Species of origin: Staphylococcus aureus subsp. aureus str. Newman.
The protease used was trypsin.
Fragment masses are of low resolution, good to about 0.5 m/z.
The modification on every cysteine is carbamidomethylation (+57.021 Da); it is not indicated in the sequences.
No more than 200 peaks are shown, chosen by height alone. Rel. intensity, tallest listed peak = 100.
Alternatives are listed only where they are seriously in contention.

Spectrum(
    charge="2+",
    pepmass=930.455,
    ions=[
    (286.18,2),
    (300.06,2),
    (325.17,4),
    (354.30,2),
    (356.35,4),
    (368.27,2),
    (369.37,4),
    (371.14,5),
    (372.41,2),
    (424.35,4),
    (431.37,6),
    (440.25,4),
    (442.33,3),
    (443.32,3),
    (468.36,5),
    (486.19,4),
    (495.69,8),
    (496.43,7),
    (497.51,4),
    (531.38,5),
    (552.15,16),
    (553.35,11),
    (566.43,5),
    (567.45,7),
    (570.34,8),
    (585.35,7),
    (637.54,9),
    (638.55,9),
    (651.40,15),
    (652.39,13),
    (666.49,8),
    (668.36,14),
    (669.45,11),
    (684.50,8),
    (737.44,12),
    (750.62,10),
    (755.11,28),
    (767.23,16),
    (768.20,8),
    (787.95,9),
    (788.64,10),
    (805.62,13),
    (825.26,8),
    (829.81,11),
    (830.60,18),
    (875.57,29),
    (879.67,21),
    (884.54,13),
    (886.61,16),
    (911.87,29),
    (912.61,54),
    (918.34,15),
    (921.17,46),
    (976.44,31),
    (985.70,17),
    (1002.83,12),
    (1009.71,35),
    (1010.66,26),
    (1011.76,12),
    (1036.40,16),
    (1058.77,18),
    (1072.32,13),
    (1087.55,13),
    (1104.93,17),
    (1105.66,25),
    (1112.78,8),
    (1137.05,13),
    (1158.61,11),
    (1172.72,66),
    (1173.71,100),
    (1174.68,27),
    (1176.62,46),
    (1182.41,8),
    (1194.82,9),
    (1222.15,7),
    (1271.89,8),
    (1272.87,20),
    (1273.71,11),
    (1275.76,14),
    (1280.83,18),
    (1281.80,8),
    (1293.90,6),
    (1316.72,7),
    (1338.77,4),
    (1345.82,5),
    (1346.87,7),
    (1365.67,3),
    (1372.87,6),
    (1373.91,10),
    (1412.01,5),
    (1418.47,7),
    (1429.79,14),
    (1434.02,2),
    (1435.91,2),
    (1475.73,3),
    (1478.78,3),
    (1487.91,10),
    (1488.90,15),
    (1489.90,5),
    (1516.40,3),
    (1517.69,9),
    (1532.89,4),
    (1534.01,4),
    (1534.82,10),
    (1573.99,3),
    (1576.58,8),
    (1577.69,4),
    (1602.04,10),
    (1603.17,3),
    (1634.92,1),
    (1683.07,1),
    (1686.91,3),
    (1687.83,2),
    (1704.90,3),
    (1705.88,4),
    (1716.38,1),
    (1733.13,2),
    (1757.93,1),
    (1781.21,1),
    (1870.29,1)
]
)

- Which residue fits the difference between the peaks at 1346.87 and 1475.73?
  The gap amounts to 128.86; the matching residue is glutamate (E) at residue mass 129.04.

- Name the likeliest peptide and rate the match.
  ASLIEAVAETSDELM(ox)EK(+8) - 99%

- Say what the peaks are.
  431.37 -> y3; 496.43 -> b5-H2O; 567.45 -> b6-H2O; 585.35 -> b6; 666.49 -> b7-H2O; 684.50 -> b7; 737.44 -> b8-H2O; 788.64 -> y6; 875.57 -> y7; 884.54 -> b9; 921.17 -> precursor-H2O++; 976.44 -> y8; 985.70 -> b10; 1087.55 -> y9-H2O; 1105.66 -> y9; 1158.61 -> y10-H2O; 1176.62 -> y10; 1275.76 -> y11; 1316.72 -> b13; 1346.87 -> y12; 1412.01 -> b14-H2O; 1429.79 -> b14; 1475.73 -> y13; 1705.88 -> b16

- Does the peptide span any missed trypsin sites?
  No site was missed.

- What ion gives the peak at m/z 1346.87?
  Identity of m/z 1346.87: y12 - the last 12 residues (AVAETSDELMEK), charge 1+.